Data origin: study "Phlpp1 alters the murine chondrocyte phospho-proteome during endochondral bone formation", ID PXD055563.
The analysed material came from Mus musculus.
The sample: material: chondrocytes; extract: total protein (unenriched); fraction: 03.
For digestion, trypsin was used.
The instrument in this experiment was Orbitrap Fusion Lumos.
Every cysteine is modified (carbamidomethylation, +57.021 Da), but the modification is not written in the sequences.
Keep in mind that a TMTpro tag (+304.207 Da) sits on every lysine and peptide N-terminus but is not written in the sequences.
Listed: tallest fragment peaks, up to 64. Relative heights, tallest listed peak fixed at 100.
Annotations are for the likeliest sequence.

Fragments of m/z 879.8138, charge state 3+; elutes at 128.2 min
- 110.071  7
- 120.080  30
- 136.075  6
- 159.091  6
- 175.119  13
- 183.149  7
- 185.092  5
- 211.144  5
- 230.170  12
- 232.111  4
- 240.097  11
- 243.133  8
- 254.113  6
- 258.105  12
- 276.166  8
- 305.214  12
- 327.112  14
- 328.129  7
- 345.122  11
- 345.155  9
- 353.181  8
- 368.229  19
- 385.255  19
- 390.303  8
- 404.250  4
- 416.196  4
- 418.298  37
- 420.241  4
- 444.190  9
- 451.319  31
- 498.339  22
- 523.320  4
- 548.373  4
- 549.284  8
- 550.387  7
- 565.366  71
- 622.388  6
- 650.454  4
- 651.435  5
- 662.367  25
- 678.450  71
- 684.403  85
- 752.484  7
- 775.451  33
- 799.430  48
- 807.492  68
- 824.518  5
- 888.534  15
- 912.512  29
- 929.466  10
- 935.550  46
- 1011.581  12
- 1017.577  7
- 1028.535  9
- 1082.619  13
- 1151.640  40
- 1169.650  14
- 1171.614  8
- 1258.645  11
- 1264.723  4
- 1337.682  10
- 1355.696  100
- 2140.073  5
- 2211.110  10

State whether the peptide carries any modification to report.
Affirmative: deamidation on N14.

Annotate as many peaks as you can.
175.119 is y(1); 385.255 is y(3); 498.339 is y(4); 684.403 is y(6); 799.430 is y(7); 912.512 is y(8); 1011.581 is y(9); 1171.614 is y(10); 1258.645 is y(11); 1355.696 is y(12); 418.298 is b(1); 565.366 is b(2); 678.450 is b(3); 807.492 is b(4); 935.550 is b(5); 1082.619 is b(6); 1169.650 is b(7); 368.229 is y(3)-NH3; 1337.682 is y(12)-H2O; 1151.640 is b(7)-H2O; 1264.723 is b(8)-H2O; 390.303 is a(1); 650.454 is a(3); 183.149 is internal-IP-CO; 185.092 is internal-PS; 211.144 is internal-IP; 243.133 is internal-LE; 327.112 is internal-PSC-H2O; 345.122 is internal-PSC; 444.190 is internal-PSCV; 120.080 is Imm-F; 305.214 is whole tag

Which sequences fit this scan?
* LFLEQFSIPSCVLN(+0.98)GELPLR [0.99]

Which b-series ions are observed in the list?
b1, b2, b3, b4, b5, b6 and b7.

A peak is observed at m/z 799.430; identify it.
Assignment for m/z 799.430: y(7), i.e. the last 7 residues (NGELPLR), charge 1+.

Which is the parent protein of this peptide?
Probable ATP-dependent RNA helicase DDX56 (Ddx56, Q9D0R4), residues 276 to 295.

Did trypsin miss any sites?
No.